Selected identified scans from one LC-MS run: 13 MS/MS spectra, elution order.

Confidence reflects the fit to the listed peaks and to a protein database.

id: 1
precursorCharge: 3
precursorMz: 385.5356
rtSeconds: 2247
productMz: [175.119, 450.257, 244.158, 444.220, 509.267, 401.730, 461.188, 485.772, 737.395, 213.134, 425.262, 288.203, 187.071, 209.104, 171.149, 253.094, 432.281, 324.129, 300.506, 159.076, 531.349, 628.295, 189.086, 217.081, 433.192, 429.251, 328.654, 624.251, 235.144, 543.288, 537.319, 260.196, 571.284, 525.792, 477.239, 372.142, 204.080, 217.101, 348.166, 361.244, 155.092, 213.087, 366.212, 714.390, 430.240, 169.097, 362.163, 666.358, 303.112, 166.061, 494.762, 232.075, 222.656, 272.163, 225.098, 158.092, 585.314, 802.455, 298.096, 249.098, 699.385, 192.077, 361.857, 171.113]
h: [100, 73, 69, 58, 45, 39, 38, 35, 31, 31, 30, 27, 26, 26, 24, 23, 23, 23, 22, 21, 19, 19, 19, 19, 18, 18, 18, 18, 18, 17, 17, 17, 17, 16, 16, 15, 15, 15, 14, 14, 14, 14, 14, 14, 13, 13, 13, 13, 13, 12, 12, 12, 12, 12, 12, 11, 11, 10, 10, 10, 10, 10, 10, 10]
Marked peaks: y2 +LK 260.196, y3 +T 361.244, y4 +A 432.281, y5 +V 531.349, y9(3+) 361.857, b2 +AH 209.104, b3 +D 324.129, b4 +H 461.188, b5 +Y 624.251, b6(2+) +V 362.163, a4 433.192
Likeliest peptide: AHDHYVATLK
Est. probability: 0.90
Modified residues: none; Calculated mass: 1153.5880 Da; Matched intensity: 16%; Backbone bonds with an ion: 8 of 9

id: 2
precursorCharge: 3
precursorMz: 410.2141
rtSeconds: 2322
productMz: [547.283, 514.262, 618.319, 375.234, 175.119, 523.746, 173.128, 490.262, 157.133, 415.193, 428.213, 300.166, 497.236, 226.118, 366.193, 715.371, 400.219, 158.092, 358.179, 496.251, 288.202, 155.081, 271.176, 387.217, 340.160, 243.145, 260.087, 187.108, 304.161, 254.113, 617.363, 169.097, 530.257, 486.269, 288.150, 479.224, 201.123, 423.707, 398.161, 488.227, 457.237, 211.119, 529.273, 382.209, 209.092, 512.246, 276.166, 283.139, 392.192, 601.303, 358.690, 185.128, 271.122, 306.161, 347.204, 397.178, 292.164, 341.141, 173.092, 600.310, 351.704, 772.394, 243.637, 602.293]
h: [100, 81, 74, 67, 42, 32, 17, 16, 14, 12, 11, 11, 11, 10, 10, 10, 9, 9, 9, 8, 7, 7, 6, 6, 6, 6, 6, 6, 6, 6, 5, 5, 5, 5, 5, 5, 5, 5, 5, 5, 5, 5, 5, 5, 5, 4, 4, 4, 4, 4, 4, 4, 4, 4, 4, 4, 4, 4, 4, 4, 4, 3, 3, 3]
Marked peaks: y1 +R 175.119, y2 +L 288.202, y3 +S 375.234, y4 +D 490.262, y5 +G 547.283, y6 +A 618.319, y7 +P 715.371, y8 +G 772.394, b2 +NK 243.145, b4 +DV 457.237, b5 +G 514.262, b6(2+) +P 306.161, y1-17 158.092, y2-17 271.176, y5-18 529.273, y5-17 530.257, y6-18 600.310, b2-17 226.118, b3-18 340.160, b5-18 496.251, b5-17 497.236, a5 486.269, GP internal 155.081, PA internal 169.097, SL-28 internal 173.128, SL internal 201.123, GDS internal 260.087, GPAG internal 283.139, KDVG internal 400.219
Likeliest peptide: NKDVGPAGDSLR
Est. probability: 0.99
Modified residues: none; Calculated mass: 1227.6208 Da; Matched intensity: 71%; Backbone bonds with an ion: 9 of 11

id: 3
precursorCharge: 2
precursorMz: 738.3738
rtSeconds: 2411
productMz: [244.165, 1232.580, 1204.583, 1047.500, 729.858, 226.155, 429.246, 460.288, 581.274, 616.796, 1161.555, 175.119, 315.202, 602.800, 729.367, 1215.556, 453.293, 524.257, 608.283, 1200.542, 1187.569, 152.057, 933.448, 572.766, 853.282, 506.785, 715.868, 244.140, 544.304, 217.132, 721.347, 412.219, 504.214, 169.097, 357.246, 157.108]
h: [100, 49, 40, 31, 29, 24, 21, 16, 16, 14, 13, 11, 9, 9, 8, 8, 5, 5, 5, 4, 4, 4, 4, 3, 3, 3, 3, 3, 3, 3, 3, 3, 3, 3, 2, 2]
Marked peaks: y2 +PK 244.165, y3 +A 315.202, y4 +N 429.246, b4 544.304, b9 1047.500, b9(2+) 524.257, b10 +N 1161.555, b10(2+) 581.274, b11 +A 1232.580, b11(2+) 616.796, y2-18 226.155, y4-17 412.219, b10-17(2+) 572.766, b11-17 1215.556, b11-17(2+) 608.283, a11 1204.583, prec-18(2+) 729.367, prec-17(2+) 729.858, AP internal 169.097
Likeliest peptide: RKVC(cam)PFSGDNAPK
Est. probability: 0.90
Modified residues: carbamidomethylation on C4; Calculated mass: 1474.7351 Da; Matched intensity: 82%; Backbone bonds with an ion: 4 of 12

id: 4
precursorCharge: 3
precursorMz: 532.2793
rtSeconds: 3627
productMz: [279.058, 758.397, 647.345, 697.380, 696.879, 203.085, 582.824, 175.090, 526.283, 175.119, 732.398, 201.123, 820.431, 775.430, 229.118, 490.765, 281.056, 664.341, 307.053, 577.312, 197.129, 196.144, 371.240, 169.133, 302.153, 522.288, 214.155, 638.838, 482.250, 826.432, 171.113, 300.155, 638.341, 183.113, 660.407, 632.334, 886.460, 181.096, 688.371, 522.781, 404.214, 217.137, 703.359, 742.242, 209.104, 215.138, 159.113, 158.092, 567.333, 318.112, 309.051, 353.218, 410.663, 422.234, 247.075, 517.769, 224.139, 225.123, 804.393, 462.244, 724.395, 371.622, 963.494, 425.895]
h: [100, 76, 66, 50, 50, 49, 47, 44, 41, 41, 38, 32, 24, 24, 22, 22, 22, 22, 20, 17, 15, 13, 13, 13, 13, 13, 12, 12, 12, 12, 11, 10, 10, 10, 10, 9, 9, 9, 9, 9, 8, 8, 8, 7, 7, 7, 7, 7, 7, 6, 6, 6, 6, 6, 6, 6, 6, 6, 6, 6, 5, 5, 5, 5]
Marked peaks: y1 +R 175.119, y3 +PV 371.240, y7(2+) 422.234, y8(2+) +H 490.765, y9(2+) +A 526.283, y10(2+) +L 582.824, y11(2+) +E 647.345, y12(2+) +V 696.879, y13(2+) +A 732.398, b2 +MA 203.085, b3 +V 302.153, y1-17 158.092, y5-17 567.333, y7-17 826.432, y8-17 963.494, y8-17(2+) 482.250, y9-17(2+) 517.769, y11-18(2+) 638.341, y11-17(2+) 638.838, y12-17(2+) 688.371, a2 175.090, PV-28 internal 169.133, AV internal 171.113, PV internal 197.129, VE-28 internal 201.123, AH internal 209.104, VE internal 229.118, AVE internal 300.155, y12(2+) 13C 697.380
Likeliest peptide: MAVELAHQMGRPVR
Est. probability: 0.99
Modified residues: none; Calculated mass: 1593.8232 Da; Matched intensity: 57%; Backbone bonds with an ion: 9 of 13

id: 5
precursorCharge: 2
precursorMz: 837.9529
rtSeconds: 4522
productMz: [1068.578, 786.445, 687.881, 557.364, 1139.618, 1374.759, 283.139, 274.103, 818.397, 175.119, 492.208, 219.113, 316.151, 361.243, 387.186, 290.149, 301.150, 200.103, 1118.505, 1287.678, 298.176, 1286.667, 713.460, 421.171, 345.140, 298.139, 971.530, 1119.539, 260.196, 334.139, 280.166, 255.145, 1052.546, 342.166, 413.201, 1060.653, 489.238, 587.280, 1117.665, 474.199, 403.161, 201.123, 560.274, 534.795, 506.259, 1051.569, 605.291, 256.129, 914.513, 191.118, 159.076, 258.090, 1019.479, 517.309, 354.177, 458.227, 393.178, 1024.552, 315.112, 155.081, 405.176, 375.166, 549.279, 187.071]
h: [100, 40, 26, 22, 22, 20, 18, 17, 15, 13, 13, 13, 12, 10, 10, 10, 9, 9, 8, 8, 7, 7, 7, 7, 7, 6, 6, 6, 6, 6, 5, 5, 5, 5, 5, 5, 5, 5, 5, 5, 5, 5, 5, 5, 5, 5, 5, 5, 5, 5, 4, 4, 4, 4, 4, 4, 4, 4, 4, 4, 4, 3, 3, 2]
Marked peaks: y2 +IK 260.196, y3 +T 361.243, y5 +PV 557.364, y7 +GV 713.460, y10 +PLH 1060.653, y11 +G 1117.665, y13 +PC(cam) 1374.759, y13(2+) 687.881, b3 +AAG 200.103, b4 +T 301.150, b11 1019.479, b4-18 283.139, GTP internal 256.129, PVT-18 internal 280.166, PVT internal 298.176, PC(cam)G internal 315.112
Likeliest peptide: AAGTPC(cam)GPLHGVPVTIK
Est. probability: 0.99
Modified residues: carbamidomethylation on C6; Calculated mass: 1673.8923 Da; Matched intensity: 26%; Backbone bonds with an ion: 9 of 16

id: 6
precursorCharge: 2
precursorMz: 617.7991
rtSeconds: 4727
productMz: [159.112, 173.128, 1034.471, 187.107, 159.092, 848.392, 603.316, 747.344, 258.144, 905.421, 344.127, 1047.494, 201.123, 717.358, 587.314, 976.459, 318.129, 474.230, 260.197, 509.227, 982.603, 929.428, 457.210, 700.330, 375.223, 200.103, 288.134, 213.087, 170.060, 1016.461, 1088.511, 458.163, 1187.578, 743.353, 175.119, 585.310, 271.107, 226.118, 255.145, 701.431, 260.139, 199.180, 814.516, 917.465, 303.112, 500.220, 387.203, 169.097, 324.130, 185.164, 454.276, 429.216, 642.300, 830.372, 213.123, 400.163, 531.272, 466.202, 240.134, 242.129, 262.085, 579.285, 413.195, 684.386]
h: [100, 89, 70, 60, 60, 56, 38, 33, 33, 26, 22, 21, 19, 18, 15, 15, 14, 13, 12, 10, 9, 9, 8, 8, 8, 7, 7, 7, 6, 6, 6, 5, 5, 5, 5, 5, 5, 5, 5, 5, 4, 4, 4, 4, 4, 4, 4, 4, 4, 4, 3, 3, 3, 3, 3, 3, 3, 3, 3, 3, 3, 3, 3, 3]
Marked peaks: y3 +PDS 318.129, y4 +R 474.230, y5 +L 587.314, y6 +C(cam) 747.344, y7 +T 848.392, y8 +W 1034.471, b2 +TV 201.123, b3 +W 387.203, b7 917.465, y8-18 1016.461, y8-17(2+) 509.227, b6-18 743.353, a2 173.128, PD internal 213.087, WT-28 internal 260.139, TC(cam) internal 262.085, WT internal 288.134, TC(cam)LR internal 531.272, imm(W) 159.092
Likeliest peptide: TVWTC(cam)LRPDS
Est. probability: 0.99
Modified residues: carbamidomethylation on C5; Calculated mass: 1233.5812 Da; Matched intensity: 45%; Backbone bonds with an ion: 6 of 9
Likely interfering peptide: SVAAGMNPMDLK, 2+, precursor 617.30. Ions: b2 187.107, b3 258.144, y2 260.197, y3 375.223, y5 603.316, y6 717.358, y8 905.421, y9 976.459, y10 1047.494

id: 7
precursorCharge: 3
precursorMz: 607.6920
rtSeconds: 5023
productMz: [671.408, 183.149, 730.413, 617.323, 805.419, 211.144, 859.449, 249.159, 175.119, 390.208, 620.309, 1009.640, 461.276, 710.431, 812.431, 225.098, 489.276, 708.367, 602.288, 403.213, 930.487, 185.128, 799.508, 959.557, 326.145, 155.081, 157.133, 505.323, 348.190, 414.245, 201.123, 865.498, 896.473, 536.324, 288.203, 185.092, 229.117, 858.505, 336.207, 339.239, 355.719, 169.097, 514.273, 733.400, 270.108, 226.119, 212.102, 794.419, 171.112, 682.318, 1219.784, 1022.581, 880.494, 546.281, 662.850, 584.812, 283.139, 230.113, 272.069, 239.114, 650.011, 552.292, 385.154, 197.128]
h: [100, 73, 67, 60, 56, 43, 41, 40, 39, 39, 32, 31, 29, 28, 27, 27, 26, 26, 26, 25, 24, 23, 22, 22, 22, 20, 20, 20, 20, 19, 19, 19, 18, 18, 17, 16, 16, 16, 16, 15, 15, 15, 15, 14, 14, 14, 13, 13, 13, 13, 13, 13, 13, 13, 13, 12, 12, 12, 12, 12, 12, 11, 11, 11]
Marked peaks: y4 348.190, y5 +L 461.276, y7 +PL 671.408, y7(2+) 336.207, y8 +K 799.508, y10 +PI 1009.640, y10(2+) 505.323, y12 +PI 1219.784, b5 602.288, b7 +PI 812.431, b9 +PI 1022.581, b7-18 794.419, a2 249.159, SHT internal 326.145, PIK internal 339.239
Likeliest peptide: YLSHTPIPIKPLLGSGK
Est. probability: 0.90
Modified residues: none; Calculated mass: 1820.0560 Da; Matched intensity: 27%; Backbone bonds with an ion: 6 of 16

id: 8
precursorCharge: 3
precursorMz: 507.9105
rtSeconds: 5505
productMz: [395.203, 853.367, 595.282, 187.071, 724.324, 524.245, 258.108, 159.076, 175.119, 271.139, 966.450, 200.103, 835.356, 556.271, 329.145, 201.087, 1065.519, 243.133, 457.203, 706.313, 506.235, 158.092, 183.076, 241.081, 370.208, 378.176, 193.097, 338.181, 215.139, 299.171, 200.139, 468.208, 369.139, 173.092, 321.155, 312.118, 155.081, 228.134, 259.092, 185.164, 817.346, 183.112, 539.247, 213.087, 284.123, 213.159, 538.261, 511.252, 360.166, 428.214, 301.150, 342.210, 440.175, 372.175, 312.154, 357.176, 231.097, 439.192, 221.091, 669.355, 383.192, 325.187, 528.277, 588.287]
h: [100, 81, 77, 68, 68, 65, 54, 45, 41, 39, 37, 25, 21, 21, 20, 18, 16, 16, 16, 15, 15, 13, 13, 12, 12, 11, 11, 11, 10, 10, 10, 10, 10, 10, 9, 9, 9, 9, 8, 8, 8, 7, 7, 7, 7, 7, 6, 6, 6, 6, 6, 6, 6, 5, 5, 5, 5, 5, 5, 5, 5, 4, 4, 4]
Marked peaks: y1 +R 175.119, y2 +Y 338.181, y3 +G 395.203, y4 +E 524.245, y5 +A 595.282, y6 +E 724.324, y7 +E 853.367, y8 +L 966.450, y9 +V 1065.519, b2 +GE 187.071, b3 +A 258.108, b4 +A 329.145, b5 +Q 457.203, b6 +V 556.271, b7 +L 669.355, y1-17 158.092, y2-17 321.155, y3-17 378.176, y4-18 506.235, y6-18 706.313, y7-18 835.356, y10-18(2+) 588.287, b5-18 439.192, b5-17 440.175, b6-18 538.261, b6-17 539.247, a2 159.076, a4 301.150, a6 528.277, EA-28 internal 173.092, EA-18 internal 183.076, VL-28 internal 185.164, GY-28 internal 193.097, AQ internal 200.103, QV-28 internal 200.139, EA internal 201.087, VL internal 213.159, LE-28 internal 215.139, GY internal 221.091, QV internal 228.134, EE-28 internal 231.097, EE-18 internal 241.081, LE internal 243.133, EE internal 259.092, AAQ internal 271.139, AQV internal 299.171, AAQV internal 370.208, LEE internal 372.175
Likeliest peptide: GEAAQVLEEAEGYR
Est. probability: 0.99
Modified residues: none; Calculated mass: 1520.7107 Da; Matched intensity: 91%; Backbone bonds with an ion: 12 of 13

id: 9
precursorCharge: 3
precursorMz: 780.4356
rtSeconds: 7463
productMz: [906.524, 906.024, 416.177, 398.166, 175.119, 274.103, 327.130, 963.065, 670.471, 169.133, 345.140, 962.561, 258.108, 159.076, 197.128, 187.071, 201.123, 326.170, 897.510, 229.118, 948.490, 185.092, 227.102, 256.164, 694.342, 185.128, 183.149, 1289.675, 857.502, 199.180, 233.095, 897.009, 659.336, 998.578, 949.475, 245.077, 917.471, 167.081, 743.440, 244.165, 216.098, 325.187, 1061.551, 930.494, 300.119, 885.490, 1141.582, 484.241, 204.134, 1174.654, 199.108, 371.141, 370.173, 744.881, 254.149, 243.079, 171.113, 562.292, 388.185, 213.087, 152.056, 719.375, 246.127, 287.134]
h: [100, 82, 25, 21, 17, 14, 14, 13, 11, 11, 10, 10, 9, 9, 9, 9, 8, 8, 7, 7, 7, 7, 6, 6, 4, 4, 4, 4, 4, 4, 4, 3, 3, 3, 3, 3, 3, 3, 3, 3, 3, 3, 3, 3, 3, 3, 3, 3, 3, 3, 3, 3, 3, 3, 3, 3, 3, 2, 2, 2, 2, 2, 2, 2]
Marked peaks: y1 +R 175.119, y5 670.471, y13(2+) 743.440, y15(2+) +VE 857.502, y16(2+) +P 906.024, y17(2+) +I 962.561, b2 +SA 159.076, b3 +D 274.103, b4 +A 345.140, b5 +A 416.177, y16-18(2+) 897.009, y16-17(2+) 897.510, b4-18 327.130, b5-18 398.166, a5 388.185, PV-28 internal 169.133, AI internal 185.128, AD internal 187.071, PV internal 197.128, TV internal 201.123, VE internal 229.118, AAI internal 256.164, ADA internal 258.108, NAT internal 287.134, PVE internal 326.170, y16(2+) 13C 906.524, y17(2+) 13C 963.065
Likeliest peptide: SADAAIPVETVNATTLDLILRR
Est. probability: 0.90
Modified residues: none; Calculated mass: 2338.2856 Da; Matched intensity: 78%; Backbone bonds with an ion: 9 of 21

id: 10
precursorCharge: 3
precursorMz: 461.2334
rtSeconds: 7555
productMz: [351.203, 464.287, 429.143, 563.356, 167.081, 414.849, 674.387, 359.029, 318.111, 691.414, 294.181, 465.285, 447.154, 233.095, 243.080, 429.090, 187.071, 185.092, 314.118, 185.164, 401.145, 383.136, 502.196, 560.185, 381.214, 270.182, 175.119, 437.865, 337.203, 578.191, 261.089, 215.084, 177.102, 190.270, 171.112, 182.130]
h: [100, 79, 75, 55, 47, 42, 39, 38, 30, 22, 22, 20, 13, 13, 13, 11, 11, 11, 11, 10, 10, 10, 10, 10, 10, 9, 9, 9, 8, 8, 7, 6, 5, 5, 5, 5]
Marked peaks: y2 +FK 294.181, y3 +G 351.203, y4 +I 464.287, y5 +V 563.356, y6 +Q 691.414, b2 +EM 261.089, b4 +AD 447.154, b5 +M 578.191, y6-17 674.387, b2-18 243.080, b3-18 314.118, b4-18 429.143, b5-18 560.185, a2 233.095, IG internal 171.112, AD internal 187.071, VIG internal 270.182, MAD internal 318.111
Likeliest peptide: EMADMLQVIGFK
Est. probability: 0.99
Modified residues: none; Calculated mass: 1380.6781 Da; Matched intensity: 66%; Backbone bonds with an ion: 8 of 11

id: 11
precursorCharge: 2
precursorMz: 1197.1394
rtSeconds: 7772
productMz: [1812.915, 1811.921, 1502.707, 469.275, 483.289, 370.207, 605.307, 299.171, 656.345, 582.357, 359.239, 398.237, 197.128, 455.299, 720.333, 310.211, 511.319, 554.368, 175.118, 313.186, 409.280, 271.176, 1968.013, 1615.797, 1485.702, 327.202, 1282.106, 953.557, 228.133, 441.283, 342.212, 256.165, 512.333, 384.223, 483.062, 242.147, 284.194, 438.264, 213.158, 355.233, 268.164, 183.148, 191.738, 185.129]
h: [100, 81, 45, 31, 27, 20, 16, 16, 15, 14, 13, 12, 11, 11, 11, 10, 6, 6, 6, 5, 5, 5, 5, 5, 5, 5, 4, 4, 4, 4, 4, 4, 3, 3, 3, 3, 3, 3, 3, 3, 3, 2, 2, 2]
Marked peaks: y1 +R 175.118, y3 +AI 359.239, y5 +MD 605.307, y6 +D 720.333, y14 1502.707, y15 +I 1615.797, y17 +PV 1811.921, y19 +GV 1968.013, b3 +VAI 284.194, b4 +A 355.233, b6 +AG 483.289, b7 +V 582.357, y2-17 271.176, y3-17 342.212, y14-17 1485.702, a6 455.299, a7 554.368, AI internal 185.129, VP internal 197.128, VI internal 213.158, AGV internal 228.133, AIA internal 256.165, AAGV internal 299.171, PVI internal 310.211, IAAG internal 313.186, AIAA internal 327.202, VPVI internal 409.280, y17 13C 1812.915
Likeliest peptide: VAIAAGVPVIPATEVLGDDMDAIR
Est. probability: 0.90
Modified residues: none; Calculated mass: 2392.2672 Da; Matched intensity: 78%; Backbone bonds with an ion: 11 of 23

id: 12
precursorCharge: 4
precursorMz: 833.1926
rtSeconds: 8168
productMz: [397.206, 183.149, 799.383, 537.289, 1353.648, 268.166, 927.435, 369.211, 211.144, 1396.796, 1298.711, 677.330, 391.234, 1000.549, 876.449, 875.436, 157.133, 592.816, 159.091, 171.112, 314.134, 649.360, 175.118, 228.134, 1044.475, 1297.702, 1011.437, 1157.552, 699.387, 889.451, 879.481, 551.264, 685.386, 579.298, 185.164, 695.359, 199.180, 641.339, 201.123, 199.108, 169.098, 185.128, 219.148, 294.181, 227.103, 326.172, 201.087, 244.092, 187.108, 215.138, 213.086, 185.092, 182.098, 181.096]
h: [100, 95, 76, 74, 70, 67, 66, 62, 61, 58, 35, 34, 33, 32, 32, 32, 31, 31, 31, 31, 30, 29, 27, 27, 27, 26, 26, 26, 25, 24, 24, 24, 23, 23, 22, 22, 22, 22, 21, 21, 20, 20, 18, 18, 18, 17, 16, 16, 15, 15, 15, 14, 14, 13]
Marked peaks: y2 +FK 294.181, y3 +P 391.234, y4 +C(cam) 551.264, y6 +TF 799.383, y7 +Q 927.435, y11 1353.648, y11(2+) 677.330, y15(2+) 875.436, b2 +LA 185.128, a2 157.133, PLG internal 268.166, EPS internal 314.134, APTV internal 369.211, PLGE internal 397.206
Likeliest peptide: LAPTVYIPREDLLVPLGEPSELQTFC(cam)PFK
Est. probability: 0.90
Modified residues: carbamidomethylation on C26; Calculated mass: 3328.7417 Da; Matched intensity: 37%; Backbone bonds with an ion: 8 of 28

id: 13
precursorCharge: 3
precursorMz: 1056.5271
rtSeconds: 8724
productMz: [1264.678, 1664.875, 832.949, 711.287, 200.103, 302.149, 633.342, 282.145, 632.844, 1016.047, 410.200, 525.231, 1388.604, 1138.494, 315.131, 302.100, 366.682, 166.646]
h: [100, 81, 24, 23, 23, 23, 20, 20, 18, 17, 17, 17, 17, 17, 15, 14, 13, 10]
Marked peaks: y10 1264.678, y10(2+) 632.844, y14 1664.875, y14(2+) 832.949, b3 +(pyro)-QVA 282.145, b4 +Q 410.200, b5 +D 525.231, b7 +EG 711.287, b11 1138.494, AQ internal 200.103, FPG internal 302.149, y10(2+) 13C 633.342
Likeliest peptide: (pyro)-QVAQDEGLENAFAFPGFVPAYIRPLFC(cam)K
Est. probability: 0.90
Modified residues: cyclisation to pyroglutamate on the N-terminus and carbamidomethylation on C27; Calculated mass: 3166.5586 Da; Matched intensity: 82%; Backbone bonds with an ion: 7 of 27

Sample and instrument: The study covers Alteromonas macleodii and Ruegeria pomeroyi DSS-3. Sample details: strain: DSS-3; material: cells; medium: acetate. Peptides were produced with trypsin as the protease. Data were collected on Orbitrap Fusion.